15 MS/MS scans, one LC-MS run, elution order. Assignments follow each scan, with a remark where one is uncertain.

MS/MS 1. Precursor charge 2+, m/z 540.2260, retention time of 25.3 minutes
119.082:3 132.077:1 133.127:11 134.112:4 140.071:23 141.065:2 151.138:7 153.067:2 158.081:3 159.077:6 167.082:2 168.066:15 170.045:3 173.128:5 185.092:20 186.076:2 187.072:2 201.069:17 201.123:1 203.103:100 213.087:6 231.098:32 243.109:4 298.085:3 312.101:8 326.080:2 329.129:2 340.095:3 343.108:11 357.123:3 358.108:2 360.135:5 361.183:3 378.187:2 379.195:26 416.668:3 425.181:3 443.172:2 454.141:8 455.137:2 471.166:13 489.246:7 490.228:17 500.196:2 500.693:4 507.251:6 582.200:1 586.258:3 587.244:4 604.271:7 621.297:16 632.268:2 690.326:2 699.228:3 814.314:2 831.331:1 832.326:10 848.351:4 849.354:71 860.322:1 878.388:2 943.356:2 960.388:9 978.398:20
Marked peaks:
133.127 → y1-H2O
134.112 → y1-NH3
151.138 → y1
203.103 → a2
213.087 → b2-H2O
231.098 → b2
243.109 → internal-NQ
329.129 → internal-QC[+125.0477]-CO
340.095 → internal-EC[+125.0477]-H2O
343.108 → internal-C[+125.0477]N
357.123 → internal-QC[+125.0477]
358.108 → internal-EC[+125.0477]
361.183 → y2-H2O
379.195 → y2
416.668 → y5-NH3 2+
425.181 → y5 2+
471.166 → internal-C[+125.0477]NQ
489.246 → y3-H2O
490.228 → y3-NH3
507.251 → y3
604.271 → y4-NH3
621.297 → y4
699.228 → internal-C[+125.0477]NQC[+125.0477]
832.326 → y5-NH3
849.354 → y5
960.388 → y6-H2O
978.398 → y6
Proposed peptide: TEC[+125.0477]NQC[+125.0477]K[+4.0251] - 0.90
Species: Homo sapiens

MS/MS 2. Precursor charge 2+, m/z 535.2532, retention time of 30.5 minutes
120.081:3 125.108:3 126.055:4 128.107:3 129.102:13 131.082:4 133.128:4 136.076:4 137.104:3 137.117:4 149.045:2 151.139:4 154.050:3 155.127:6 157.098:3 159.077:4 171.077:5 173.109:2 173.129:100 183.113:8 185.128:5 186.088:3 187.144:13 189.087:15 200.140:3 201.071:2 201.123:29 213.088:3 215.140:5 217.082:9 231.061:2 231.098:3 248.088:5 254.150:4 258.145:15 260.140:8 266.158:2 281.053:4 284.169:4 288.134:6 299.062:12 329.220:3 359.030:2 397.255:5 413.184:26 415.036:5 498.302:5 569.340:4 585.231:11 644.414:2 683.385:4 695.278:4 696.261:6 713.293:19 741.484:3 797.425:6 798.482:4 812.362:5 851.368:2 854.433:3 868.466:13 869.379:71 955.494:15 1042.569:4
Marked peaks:
129.102 → internal-VG-CO
157.098 → internal-VG
173.129 → a2
183.113 → b2-H2O
185.128 → y1
186.088 → internal-QG
201.123 → b2
258.145 → b3
413.184 → y2
585.231 → y4
695.278 → y5-H2O
696.261 → y5-NH3
713.293 → y5
812.362 → y6
851.368 → y7-H2O
869.379 → y7
Proposed peptide: TVGVQGDC[+125.0477]R[+10.0083] - 0.90
Species: Homo sapiens

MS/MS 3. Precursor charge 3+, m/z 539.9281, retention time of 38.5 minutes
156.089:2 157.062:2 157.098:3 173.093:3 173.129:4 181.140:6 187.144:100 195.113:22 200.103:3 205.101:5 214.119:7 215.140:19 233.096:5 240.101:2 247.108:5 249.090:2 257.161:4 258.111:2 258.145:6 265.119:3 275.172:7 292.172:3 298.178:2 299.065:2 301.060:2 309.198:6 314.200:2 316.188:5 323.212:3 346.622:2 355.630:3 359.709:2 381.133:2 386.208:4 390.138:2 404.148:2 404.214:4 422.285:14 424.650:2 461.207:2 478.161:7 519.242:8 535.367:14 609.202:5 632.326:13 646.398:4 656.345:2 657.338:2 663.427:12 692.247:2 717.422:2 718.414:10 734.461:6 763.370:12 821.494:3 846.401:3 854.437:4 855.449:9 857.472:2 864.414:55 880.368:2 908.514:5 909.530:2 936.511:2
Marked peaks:
181.140 → y1
249.090 → b2
292.172 → y2-NH3
309.198 → y2
422.285 → y3
478.161 → b4
535.367 → y4
609.202 → b5
646.398 → y5-NH3
663.427 → y5
692.247 → b6-H2O
734.461 → y6
821.494 → y7
908.514 → y8
Proposed peptide: TM(ox)DNMTSSAQIIQR(+6) - 0.75 or TMDNM(ox)TSSAQIIQR(+6) - 0.25
Species: Homo sapiens

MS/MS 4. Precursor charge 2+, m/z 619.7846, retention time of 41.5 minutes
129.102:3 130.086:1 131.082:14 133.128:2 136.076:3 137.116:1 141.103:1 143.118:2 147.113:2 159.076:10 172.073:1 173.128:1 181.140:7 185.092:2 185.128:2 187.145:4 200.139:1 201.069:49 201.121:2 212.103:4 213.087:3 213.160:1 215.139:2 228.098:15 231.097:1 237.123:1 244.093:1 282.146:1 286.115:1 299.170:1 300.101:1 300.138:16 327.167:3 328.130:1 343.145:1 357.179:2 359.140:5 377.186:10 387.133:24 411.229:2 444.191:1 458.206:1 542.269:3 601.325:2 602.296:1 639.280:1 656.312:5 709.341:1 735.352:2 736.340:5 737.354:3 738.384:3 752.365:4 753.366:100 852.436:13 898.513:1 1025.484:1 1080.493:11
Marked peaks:
131.082 → a2
159.076 → b2
181.140 → y1
212.103 → internal-PN
213.087 → internal-TE-H2O
231.097 → internal-TE
300.101 → internal-AC[+125.0477]
300.138 → internal-C[+125.0477]V-CO
328.130 → internal-C[+125.0477]V
343.145 → internal-PNM
359.140 → a3
377.186 → y6 2+
387.133 → b3
411.229 → y3
444.191 → internal-PNMT
542.269 → y4
656.312 → y5
735.352 → y6-H2O
736.340 → y6-NH3
753.366 → y6
852.436 → y7
1080.493 → y8
Proposed peptide: SAC[+125.0477]VPNMTER[+6.0201] - 0.90

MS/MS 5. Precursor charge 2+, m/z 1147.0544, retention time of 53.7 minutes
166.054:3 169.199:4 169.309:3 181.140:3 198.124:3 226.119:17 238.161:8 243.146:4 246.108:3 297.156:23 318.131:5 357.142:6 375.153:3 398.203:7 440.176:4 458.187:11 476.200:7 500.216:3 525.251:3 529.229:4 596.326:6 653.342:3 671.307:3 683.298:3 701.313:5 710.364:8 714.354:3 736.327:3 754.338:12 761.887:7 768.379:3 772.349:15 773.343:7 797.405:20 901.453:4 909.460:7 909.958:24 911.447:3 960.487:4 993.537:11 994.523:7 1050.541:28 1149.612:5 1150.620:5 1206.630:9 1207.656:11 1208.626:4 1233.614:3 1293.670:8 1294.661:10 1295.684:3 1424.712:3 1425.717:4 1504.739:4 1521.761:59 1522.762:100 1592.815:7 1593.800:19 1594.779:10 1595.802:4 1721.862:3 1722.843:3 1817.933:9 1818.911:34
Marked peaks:
181.140 → y1
198.124 → internal-PQ-CO
226.119 → internal-PQ
238.161 → y2
246.108 → b3
297.156 → internal-PQA
318.131 → internal-SET
357.142 → b4-H2O
375.153 → b4
398.203 → internal-TPQA
458.187 → b5-H2O
476.200 → b5
525.251 → internal-PQAPM
596.326 → y6
653.342 → y7
683.298 → b7-H2O
701.313 → b7
710.364 → y8
754.338 → b8-H2O
772.349 → b8
797.405 → y9
909.460 → y20 2+
993.537 → y11
1050.541 → y12
1149.612 → y13
1150.620 → y13 M+1
1206.630 → y14
1293.670 → y15
1424.712 → y16
1425.717 → y16 M+1
1504.739 → y17-NH3
1521.761 → y17
1522.762 → y17 M+1
1592.815 → y18
1817.933 → y20
Proposed peptide: TGSETPQAPMSGVGPVSGGPGGFGR(+6) - 0.99
Backbone bonds with an ion: 17 of 24
Species: Homo sapiens

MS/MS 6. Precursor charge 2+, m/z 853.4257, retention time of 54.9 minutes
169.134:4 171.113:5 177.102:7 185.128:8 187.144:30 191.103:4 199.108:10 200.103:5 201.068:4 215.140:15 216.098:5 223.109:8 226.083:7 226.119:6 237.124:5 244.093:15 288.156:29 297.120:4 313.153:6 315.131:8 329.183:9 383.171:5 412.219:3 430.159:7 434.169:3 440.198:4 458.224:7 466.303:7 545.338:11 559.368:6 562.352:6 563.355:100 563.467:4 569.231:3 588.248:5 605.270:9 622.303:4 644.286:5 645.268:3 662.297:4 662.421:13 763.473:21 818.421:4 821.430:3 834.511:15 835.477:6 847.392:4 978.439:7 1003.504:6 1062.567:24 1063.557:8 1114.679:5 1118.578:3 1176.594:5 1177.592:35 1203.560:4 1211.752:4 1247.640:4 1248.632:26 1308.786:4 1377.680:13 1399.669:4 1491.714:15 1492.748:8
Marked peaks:
185.128 → y1
187.144 → a2
215.140 → b2
216.098 → internal-NE-CO
226.083 → internal-NE-H2O
244.093 → internal-NE
297.120 → internal-NEA-H2O
315.131 → internal-NEA
329.183 → b3
430.159 → internal-NEAD
458.224 → b4
466.303 → y4
563.355 → y5
644.286 → b6
662.421 → y6
763.473 → y7
834.511 → y8
1062.567 → y9
1177.592 → y10
1248.632 → y11
1377.680 → y12
1491.714 → y13
Proposed peptide: TLNEADC[+125.0477]ATVPPAIR[+10.0083] - 0.90
Species: Homo sapiens

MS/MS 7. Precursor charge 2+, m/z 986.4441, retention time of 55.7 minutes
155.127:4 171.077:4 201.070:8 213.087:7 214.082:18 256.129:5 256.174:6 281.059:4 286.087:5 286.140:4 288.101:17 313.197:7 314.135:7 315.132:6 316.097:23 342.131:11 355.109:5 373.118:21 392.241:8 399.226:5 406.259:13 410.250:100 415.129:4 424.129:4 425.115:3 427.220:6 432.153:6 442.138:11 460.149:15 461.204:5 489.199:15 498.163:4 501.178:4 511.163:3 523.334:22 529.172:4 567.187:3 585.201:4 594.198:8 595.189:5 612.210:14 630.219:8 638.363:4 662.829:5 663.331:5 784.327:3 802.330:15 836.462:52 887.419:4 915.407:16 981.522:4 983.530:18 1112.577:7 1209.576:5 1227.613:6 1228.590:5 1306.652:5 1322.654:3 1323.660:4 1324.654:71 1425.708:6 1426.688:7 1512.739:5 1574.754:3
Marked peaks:
155.127 → y1
213.087 → internal-PD
256.129 → internal-PGT
256.174 → y2
286.087 → internal-C[+125.0477]G
286.140 → internal-STP
288.101 → a2
313.197 → y3
314.135 → internal-TPD
316.097 → b2
342.131 → internal-PDE
355.109 → b3-H2O
373.118 → b3
392.241 → y4-H2O
410.250 → y4
427.220 → internal-PTDI
432.153 → a4
442.138 → b4-H2O
460.149 → b4
461.204 → internal-FPTD
489.199 → internal-PDEF
523.334 → y5
529.172 → b5-H2O
630.219 → b6-H2O
638.363 → y6
662.829 → y12 2+
663.331 → y12 2+ M+1
836.462 → y8
983.530 → y9
1112.577 → y10
1306.652 → y12-H2O
1324.654 → y12
1425.708 → y13
1512.739 → y14
Proposed peptide: SC[+125.0477]GSSTPDEFPTDIPGTK[+8.0142] - 0.90
Species: Homo sapiens

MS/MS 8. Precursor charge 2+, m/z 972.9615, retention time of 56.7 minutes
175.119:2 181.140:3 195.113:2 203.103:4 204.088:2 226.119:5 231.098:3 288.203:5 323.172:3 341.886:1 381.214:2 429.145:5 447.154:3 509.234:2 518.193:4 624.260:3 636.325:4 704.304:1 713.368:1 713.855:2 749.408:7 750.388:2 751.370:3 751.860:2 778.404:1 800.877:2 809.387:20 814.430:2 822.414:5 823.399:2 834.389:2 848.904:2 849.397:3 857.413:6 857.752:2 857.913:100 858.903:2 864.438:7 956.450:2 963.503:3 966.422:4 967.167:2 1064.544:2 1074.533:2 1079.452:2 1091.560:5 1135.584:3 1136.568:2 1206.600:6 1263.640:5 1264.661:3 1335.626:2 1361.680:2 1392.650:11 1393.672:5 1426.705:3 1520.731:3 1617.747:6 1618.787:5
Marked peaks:
181.140 → y1
195.113 → internal-PP
203.103 → a2
226.119 → internal-PQ
231.098 → b2
323.172 → internal-PPQ
509.234 → internal-PPQGE
624.260 → internal-PPQGED
636.325 → y4
749.408 → y5
751.860 → y12-H2O 2+
800.877 → y13-NH3 2+
809.387 → y13 2+
848.904 → y14-H2O 2+
849.397 → y14-NH3 2+
857.913 → y14 2+
864.438 → y6
963.503 → y7
1074.533 → y8-NH3
1091.560 → y8
1206.600 → y9
1335.626 → y10
1392.650 → y11
1520.731 → y12
1617.747 → y13
Proposed peptide: TEPPQGEDQVDIC[+125.0477]NLR[+6.0201] - 0.90
Species: Homo sapiens

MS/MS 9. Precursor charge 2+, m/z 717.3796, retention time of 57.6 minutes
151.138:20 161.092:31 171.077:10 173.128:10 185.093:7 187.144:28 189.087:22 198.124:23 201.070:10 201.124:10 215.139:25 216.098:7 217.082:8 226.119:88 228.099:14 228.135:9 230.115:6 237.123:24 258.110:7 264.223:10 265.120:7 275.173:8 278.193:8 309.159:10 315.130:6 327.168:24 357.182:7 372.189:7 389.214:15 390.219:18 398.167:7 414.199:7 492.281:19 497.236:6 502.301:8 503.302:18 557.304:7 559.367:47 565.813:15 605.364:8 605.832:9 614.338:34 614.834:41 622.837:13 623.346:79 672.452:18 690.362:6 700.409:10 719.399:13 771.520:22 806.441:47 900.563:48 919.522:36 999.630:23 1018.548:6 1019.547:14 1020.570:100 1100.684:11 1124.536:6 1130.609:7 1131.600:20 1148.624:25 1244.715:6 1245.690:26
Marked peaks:
151.138 → y1
161.092 → a2
171.077 → b2-H2O
173.128 → internal-LS-CO
185.093 → internal-SP
187.144 → internal-TL-CO
189.087 → b2
198.124 → internal-PQ-CO
201.124 → internal-LS
215.139 → internal-TL
226.119 → internal-PQ
228.135 → internal-NL
230.115 → internal-QT
264.223 → y2
309.159 → internal-PQT-H2O
327.168 → internal-PQT
414.199 → b4
492.281 → y3
497.236 → b5-H2O
565.813 → y9-H2O 2+
605.364 → y4
614.338 → y10-H2O 2+
614.834 → y10-NH3 2+
623.346 → y10 2+
719.399 → y5
806.441 → y6
919.522 → y7
1020.570 → y8
1130.609 → y9-H2O
1131.600 → y9-NH3
1148.624 → y9
1245.690 → y10
Proposed peptide: TSPQTLSNLC[+125.0477]LK[+4.0251] - 0.90

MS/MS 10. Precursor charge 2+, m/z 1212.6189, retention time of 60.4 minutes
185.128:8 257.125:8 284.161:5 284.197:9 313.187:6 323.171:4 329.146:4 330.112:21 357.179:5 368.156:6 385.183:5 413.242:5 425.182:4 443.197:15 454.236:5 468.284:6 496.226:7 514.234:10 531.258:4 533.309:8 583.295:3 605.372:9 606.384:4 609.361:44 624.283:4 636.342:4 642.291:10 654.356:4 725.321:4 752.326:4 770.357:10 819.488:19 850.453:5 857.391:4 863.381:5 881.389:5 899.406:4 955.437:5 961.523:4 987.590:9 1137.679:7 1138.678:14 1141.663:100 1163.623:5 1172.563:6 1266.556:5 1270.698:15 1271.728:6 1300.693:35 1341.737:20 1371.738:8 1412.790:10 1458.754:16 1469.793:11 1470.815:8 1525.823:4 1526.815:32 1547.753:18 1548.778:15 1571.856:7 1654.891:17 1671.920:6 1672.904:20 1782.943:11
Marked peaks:
185.128 → y1
257.125 → internal-QQ
284.197 → y2
313.187 → internal-IAQ
323.171 → internal-PGPA
329.146 → internal-GAAE
330.112 → b2
385.183 → internal-QQQ
413.242 → y3
425.182 → b3-H2O
443.197 → b3
496.226 → b4-H2O
514.234 → b4
533.309 → internal-PGPAPI
609.361 → y5
624.283 → b5-H2O
642.291 → b5
752.326 → b6-H2O
770.357 → b6
819.488 → y7
881.389 → b7-NH3
955.437 → b8
987.590 → y9
1141.663 → y11
1266.556 → b12-NH3
1270.698 → y12
1341.737 → y13
1412.790 → y14
1469.793 → y15
1526.815 → y16
1654.891 → y17
1782.943 → y18
Proposed peptide: TC[+125.0477]IAQQQGGAAEPGPAPIPVEVR[+10.0083] - 0.90
Species: Homo sapiens

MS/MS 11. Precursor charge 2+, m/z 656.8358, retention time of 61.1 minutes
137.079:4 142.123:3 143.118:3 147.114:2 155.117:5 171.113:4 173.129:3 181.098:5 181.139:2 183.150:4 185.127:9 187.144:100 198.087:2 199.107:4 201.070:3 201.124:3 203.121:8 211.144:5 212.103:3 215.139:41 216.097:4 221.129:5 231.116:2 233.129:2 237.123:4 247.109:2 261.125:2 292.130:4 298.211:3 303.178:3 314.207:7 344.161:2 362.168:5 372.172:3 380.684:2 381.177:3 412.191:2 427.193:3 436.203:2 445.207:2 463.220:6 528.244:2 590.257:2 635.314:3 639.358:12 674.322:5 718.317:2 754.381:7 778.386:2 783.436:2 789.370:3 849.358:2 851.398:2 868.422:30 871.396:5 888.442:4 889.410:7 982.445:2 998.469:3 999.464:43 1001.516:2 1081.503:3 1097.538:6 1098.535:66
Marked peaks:
185.127 → y1
187.144 → a2
203.121 → internal-VM-CO
215.139 → b2
231.116 → internal-VM
298.211 → y2
314.207 → b3
639.358 → y4
674.322 → b6
754.381 → y5
851.398 → y6-NH3
868.422 → y6
982.445 → y7-NH3
999.464 → y7
1081.503 → y8-NH3
1098.535 → y8
Proposed peptide: TIVMNDC[+125.0477]IIR[+10.0083] - 0.90
Species: Homo sapiens

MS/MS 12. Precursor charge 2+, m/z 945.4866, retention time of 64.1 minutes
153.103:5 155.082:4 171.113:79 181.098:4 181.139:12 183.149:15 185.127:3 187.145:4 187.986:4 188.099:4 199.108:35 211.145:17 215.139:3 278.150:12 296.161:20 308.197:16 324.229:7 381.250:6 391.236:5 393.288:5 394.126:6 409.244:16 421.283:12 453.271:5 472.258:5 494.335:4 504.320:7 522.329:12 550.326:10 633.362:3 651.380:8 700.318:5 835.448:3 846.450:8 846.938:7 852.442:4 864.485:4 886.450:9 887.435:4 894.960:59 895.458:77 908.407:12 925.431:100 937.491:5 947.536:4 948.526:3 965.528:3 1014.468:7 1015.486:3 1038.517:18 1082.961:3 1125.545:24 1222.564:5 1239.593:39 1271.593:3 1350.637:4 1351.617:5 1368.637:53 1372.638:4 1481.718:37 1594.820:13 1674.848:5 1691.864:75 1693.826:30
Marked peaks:
171.113 → a2
181.098 → b2-H2O
181.139 → y1
183.149 → internal-PL-CO
199.108 → b2
211.145 → internal-PL
278.150 → b3-H2O
296.161 → b3
308.197 → internal-PPL
324.229 → internal-PLL
381.250 → a4
391.236 → b4-H2O
409.244 → b4
421.283 → internal-PPLL
453.271 → internal-PLLE
472.258 → y3
494.335 → a5
504.320 → b5-H2O
522.329 → b5
550.326 → internal-PPLLE
633.362 → b6-H2O
651.380 → b6
700.318 → y4
852.442 → b8
886.450 → y14-NH3 2+
894.960 → y14 2+
895.458 → y14 2+ M+1
908.407 → y6-NH3
925.431 → y6
965.528 → b9
1038.517 → y7
1125.545 → y8
1222.564 → y9-NH3
1239.593 → y9
1350.637 → y10-H2O
1351.617 → y10-NH3
1368.637 → y10
1481.718 → y11
1594.820 → y12
1691.864 → y13
Proposed peptide: TPPLLENSLPQC[+125.0477]YQR[+6.0201] - 0.90
Species: Homo sapiens

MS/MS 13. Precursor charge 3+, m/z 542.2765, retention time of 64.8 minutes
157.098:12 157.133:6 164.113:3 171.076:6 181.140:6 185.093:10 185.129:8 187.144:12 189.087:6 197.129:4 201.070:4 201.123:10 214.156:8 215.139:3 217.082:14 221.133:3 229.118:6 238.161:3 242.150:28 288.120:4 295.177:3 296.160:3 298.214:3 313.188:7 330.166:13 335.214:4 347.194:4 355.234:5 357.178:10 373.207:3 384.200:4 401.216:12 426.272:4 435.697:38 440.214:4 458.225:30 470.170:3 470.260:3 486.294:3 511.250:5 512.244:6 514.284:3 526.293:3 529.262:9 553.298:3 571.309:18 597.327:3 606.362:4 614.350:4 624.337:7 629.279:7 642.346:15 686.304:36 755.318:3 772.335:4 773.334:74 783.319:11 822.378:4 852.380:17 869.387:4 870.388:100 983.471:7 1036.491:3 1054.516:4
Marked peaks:
157.098 → internal-PS-CO
157.133 → internal-IA-CO
164.113 → y1-NH3
181.140 → y1
185.093 → internal-PS
185.129 → internal-IA
189.087 → a2
201.123 → internal-DI-CO
214.156 → internal-IQ-CO
217.082 → b2
221.133 → y2-NH3
229.118 → internal-DI
238.161 → y2
242.150 → internal-IQ
298.214 → internal-IAL
313.188 → internal-QIA
330.166 → b3
355.234 → internal-IQI
357.178 → internal-DIQ
384.200 → y3-NH3
426.272 → internal-IQIA
435.697 → y7 2+
440.214 → b4-H2O
458.225 → b4
470.170 → internal-PSGC[+125.0477]
470.260 → internal-DIQI
553.298 → b5-H2O
571.309 → b5
614.350 → a6
624.337 → b6-H2O
629.279 → y4
642.346 → b6
686.304 → y5
755.318 → y6-H2O
773.334 → y6
852.380 → y7-H2O
870.388 → y7
983.471 → y8
1036.491 → y9-H2O
1054.516 → y9
Proposed peptide: TDIQIALPSGC[+125.0477]YGR[+6.0201] - 0.90
Species: Homo sapiens

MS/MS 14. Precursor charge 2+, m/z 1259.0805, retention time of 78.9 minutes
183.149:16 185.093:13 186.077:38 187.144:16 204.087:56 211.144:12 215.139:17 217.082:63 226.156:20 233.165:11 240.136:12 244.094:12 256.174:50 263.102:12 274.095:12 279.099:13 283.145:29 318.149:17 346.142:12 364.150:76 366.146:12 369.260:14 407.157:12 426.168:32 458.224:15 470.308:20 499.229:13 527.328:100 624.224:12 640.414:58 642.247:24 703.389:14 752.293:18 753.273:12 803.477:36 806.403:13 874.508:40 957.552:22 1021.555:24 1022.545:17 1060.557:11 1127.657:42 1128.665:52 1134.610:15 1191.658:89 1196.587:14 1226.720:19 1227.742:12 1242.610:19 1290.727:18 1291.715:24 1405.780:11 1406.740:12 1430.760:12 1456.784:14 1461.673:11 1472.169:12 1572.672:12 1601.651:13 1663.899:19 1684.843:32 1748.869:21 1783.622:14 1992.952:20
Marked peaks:
187.144 → internal-TI-CO
215.139 → internal-TI
217.082 → b2
244.094 → internal-DQ
256.174 → y2
263.102 → internal-DF
279.099 → internal-YD
318.149 → internal-GLM[+15.9949]
346.142 → b3-H2O
364.150 → b3
369.260 → y3
407.157 → internal-YDQ
426.168 → internal-DFY
470.308 → y4
527.328 → y5
624.224 → b5-H2O
640.414 → y6
642.247 → b5
703.389 → y13 2+
752.293 → b6-H2O
753.273 → b6-NH3
803.477 → y7
874.508 → y8
957.552 → y9-CH4SO
1021.555 → y9
1127.657 → y11-CH4SO
1128.665 → y11-CH4SO M+1
1191.658 → y11
1226.720 → y12-CH4SO
1290.727 → y12
Proposed peptide: TDFYDQC[+125.0477]NDVGLM[+15.9949]AYLGTITK[+8.0142] - 0.90
Species: Homo sapiens

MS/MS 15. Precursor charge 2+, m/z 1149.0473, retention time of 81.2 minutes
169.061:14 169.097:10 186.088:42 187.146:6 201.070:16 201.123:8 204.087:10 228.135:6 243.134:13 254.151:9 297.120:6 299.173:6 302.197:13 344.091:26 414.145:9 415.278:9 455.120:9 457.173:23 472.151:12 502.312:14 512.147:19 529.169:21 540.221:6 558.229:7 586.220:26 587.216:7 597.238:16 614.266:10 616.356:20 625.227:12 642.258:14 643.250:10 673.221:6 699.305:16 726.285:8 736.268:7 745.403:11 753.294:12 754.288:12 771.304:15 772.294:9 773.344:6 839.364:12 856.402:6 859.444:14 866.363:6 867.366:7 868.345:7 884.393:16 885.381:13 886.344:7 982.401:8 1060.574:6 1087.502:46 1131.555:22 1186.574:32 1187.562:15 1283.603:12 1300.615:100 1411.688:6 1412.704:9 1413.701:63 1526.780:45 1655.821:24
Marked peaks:
169.061 → b2-NH3
186.088 → b2
201.123 → internal-SL
228.135 → internal-IN
243.134 → internal-LE
302.197 → y2
344.091 → internal-C[+125.0477]D
414.145 → b3
415.278 → y3
472.151 → internal-QC[+125.0477]D
502.312 → y4
512.147 → b4-NH3
529.169 → b4
586.220 → internal-C[+125.0477]DLE
614.266 → a5
616.356 → y5
625.227 → b5-NH3
642.258 → b5
745.403 → y6
753.294 → b6-H2O
771.304 → b6
859.444 → y7
866.363 → b7-H2O
867.366 → b7-NH3
884.393 → b7
1087.502 → y8
1186.574 → y9
1283.603 → y10-NH3
1300.615 → y10
1413.701 → y11
1526.780 → y12
1655.821 → y13
Proposed peptide: GQC[+125.0477]DLELINVC[+125.0477]NENSLFK[+8.0142] - 0.90
Species: Homo sapiens

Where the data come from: Source species: Homo sapiens. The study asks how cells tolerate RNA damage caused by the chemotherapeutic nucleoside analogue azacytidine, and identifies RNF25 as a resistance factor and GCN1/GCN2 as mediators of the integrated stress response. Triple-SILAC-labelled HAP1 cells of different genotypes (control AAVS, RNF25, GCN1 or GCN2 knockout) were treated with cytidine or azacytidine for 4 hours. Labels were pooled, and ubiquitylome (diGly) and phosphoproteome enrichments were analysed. Sample details: strain: HAP1; material: cells; dose: 5 µM; time: 4 hours; extract: diGly (ubiquitin remnant) peptide enrichment. enzyme=trypsin. The instrument in this experiment was Q Exactive Plus; ions were fragmented by HCD.